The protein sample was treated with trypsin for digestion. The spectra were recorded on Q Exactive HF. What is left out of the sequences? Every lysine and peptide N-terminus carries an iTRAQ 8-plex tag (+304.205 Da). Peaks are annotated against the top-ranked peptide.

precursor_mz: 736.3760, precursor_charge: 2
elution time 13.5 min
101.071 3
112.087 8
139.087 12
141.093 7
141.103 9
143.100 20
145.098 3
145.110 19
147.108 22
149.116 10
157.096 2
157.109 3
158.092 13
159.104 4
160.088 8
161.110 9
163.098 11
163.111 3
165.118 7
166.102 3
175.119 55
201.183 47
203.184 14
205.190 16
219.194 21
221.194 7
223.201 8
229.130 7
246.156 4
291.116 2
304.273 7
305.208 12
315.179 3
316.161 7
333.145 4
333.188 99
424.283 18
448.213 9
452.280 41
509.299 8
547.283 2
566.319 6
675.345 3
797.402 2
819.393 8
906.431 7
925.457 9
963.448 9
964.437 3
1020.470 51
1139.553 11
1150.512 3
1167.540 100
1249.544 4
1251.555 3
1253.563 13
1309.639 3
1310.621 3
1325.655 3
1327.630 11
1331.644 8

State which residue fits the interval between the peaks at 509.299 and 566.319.
Peak-to-peak difference 57.020; matches glycine (G), residue mass 57.021.

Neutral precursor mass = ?
1470.737 Da; that is (m/z − 1.00728) times 2.

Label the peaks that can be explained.
Q immonium (101.071); R-NH3 immonium (112.087); y1-H2O (157.109); y1-NH3 (158.092); y1 (175.119); y2-NH3 (229.130); y2 (246.156); y3-H2O (315.179); y3-NH3 (316.161); y3 (333.188); a1 (424.283); y4 (448.213); b1 (452.280); b2 (509.299); y5 (547.283); b3 (566.319); y6 (675.345); b6 (797.402); y8 (819.393); y9 (906.431); b7 (925.457); y10 (963.448); y11 (1020.470); b9 (1139.553)

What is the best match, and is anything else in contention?
FGGSGSQVDSAR (confidence 99%)